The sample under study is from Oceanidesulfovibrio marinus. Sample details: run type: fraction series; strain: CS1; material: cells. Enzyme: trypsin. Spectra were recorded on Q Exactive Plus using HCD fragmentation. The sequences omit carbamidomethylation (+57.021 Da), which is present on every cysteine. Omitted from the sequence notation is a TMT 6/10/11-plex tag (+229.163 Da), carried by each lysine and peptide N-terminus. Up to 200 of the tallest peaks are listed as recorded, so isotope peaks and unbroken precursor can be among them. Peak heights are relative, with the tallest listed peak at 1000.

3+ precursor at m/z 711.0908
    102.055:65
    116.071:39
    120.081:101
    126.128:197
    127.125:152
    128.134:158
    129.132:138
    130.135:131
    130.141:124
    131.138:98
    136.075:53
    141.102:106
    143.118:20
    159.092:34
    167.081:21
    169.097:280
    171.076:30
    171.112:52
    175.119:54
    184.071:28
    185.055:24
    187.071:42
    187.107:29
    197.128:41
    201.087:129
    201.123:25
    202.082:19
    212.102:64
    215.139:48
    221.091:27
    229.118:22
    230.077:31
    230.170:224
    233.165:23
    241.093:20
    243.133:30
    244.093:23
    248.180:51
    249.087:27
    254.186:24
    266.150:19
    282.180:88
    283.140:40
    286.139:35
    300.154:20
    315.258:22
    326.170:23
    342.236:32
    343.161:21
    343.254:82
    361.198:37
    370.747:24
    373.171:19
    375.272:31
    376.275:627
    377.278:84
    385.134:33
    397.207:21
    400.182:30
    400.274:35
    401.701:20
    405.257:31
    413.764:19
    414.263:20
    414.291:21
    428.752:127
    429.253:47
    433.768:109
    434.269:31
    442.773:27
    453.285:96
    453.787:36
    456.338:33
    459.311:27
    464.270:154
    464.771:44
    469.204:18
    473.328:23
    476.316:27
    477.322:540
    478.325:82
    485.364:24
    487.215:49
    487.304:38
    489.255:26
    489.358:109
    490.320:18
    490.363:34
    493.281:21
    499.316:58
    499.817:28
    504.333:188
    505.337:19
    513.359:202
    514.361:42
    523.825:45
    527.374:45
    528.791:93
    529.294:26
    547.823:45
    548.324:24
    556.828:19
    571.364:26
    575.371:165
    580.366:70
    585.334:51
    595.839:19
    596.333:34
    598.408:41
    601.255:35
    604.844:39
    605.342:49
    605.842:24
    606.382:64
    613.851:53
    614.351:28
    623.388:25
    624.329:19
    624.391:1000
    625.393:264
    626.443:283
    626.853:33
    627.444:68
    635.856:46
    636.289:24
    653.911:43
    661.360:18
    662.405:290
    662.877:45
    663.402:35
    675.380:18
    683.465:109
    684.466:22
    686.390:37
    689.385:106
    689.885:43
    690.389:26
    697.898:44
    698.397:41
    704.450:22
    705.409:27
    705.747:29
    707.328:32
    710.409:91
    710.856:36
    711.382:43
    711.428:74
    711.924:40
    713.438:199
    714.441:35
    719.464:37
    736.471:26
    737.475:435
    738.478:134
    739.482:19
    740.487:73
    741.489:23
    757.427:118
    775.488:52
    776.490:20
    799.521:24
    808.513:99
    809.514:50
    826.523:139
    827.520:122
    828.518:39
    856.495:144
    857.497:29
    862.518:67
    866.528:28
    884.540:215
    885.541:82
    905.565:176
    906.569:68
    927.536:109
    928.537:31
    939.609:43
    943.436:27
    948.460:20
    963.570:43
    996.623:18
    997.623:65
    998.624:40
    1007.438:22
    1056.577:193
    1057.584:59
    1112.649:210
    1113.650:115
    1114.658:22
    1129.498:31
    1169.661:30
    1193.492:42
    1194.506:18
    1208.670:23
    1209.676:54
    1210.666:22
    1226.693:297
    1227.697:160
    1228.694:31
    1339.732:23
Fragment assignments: 120.081 F immonium, 126.128 tag reporter, 127.125 tag reporter, 128.134 tag reporter, 129.132 tag reporter, 130.135 tag reporter, 130.141 tag reporter, 131.138 tag reporter, 141.102 internal PA-28, 143.118 internal GI-28, 169.097 internal PA, 171.112 internal GI, 184.071 internal GGS-18, 201.123 internal LD-28, 202.082 internal GGS, 212.102 internal NP, 229.118 internal LD, 230.077 internal DN, 230.170 cleaved tag, 282.180 internal PAI, 283.140 internal NPA, 286.139 internal GLD, 315.258 a1, 343.161 internal LDN, 343.254 b1, 373.171 internal SGLD, 376.275 y1, 377.278 y1 isotope, 400.182 internal GLDN, 400.274 b2, 453.285 y6^2+, 453.787 y6^2+ isotope, 459.311 y2-18, 477.322 y2, 478.325 y2 isotope, 485.364 a3, 513.359 b3, 514.361 b3 isotope, 606.382 y3-18, 624.391 y3, 625.393 y3 isotope, 626.443 b4, 627.444 b4 isotope, 683.465 b5, 684.466 b5 isotope, 705.409 parent-17^3+, 705.747 parent-17^3+ isotope, 719.464 y4-18, 737.475 y4, 738.478 y4 isotope, 739.482 y4 2nd isotope, 740.487 b6, 741.489 b6 isotope, 808.513 y5, 809.514 y5 isotope, 866.528 b8-18, 884.540 b8, 885.541 b8 isotope, 905.565 y6, 906.569 y6 isotope, 997.623 b9, 998.624 b9 isotope, 1112.649 b10, 1113.650 b10 isotope, 1114.658 b10 2nd isotope, 1209.676 b11-17, 1226.693 b11, 1227.697 b11 isotope, 1228.694 b11 2nd isotope
Best candidate: IGIIGGSGLDNPAIFTK, 99%
Formula: C92[13C]8H165N21[15N]2O27
Matched intensity: 57%
Bond coverage: 15 of 16